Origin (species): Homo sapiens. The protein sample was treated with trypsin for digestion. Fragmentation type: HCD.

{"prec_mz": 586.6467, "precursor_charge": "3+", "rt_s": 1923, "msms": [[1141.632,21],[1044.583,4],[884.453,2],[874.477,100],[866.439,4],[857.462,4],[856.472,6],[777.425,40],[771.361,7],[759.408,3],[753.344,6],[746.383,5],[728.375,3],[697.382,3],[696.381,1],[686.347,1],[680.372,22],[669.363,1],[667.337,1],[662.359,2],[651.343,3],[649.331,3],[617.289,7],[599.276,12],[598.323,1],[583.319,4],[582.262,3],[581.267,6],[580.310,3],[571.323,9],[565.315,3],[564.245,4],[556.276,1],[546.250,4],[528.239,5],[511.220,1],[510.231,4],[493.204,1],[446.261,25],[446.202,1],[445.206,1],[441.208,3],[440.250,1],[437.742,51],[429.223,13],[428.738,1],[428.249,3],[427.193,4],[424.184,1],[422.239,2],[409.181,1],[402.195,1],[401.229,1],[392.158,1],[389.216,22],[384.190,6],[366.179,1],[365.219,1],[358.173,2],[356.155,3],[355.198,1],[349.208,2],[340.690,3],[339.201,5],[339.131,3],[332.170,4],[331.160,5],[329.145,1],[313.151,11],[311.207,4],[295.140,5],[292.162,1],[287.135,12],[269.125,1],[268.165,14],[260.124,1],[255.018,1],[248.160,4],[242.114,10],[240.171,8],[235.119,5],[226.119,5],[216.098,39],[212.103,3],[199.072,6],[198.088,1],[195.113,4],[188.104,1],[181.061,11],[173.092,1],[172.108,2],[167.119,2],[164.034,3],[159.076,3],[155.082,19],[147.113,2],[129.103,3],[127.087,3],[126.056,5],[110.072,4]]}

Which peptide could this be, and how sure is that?
SQASATAPGLPPPHPTTK
ID confidence: 99%
Other possibilities: none close

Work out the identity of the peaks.
874.477 is y8, 437.742 is y8++, 777.425 is y7, 216.098 is b2, 446.261 is y4, 389.216 is y7++, 680.372 is y6, 1141.632 is y11, 155.082 is int PG, 268.165 is int PGL, 429.223 is int PPPH, 287.135 is b3, 599.276 is b7-H2O, 242.114 is int SAT-H2O, 571.323 is y11++, 617.289 is b7, 771.361 is b9, 856.472 is y8-H2O, 199.072 is b2-NH3, 226.119 is int APG, 235.119 is int PH, 528.239 is b6-H2O, 331.160 is int ASAT, 339.201 is int APGL, 248.160 is y2, 110.072 is immonium H, 546.250 is b6, 1044.583 is y10, 427.193 is b5-H2O, 866.439 is b10-H2O, 583.319 is y5, 332.170 is int PPH, 195.113 is int PP, 340.690 is y6++, 428.249 is y4-H2O, 759.408 is y7-H2O, 127.087 is int PG-CO, 356.155 is b4-H2O, 159.076 is int AS, 565.315 is y5-H2O, 129.103 is y1-H2O, 167.119 is int PP-CO, 147.113 is y1, 662.359 is y6-H2O, 884.453 is b10, 358.173 is int QASA, 349.208 is y3, 198.088 is b2-H2O, 260.124 is int SAT, 269.125 is b3-H2O, 173.092 is int AT, 365.219 is int PGLP, 598.323 is y12-NH3++, 428.738 is y8-H2O++, 292.162 is y5++, 188.104 is a2, 445.206 is b5

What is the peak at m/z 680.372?
For m/z 680.372, the assignment is y6: the last 6 residues (PHPTTK), charge 1+.

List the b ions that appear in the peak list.
b2, b3, b5, b6, b7, b9 and b10.

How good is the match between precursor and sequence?
The computed m/z is 586.6442; the error is therefore +4.2 ppm.

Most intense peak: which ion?
Assignment for m/z 874.477: y8, i.e. the last 8 residues (PPPHPTTK), charge 1+.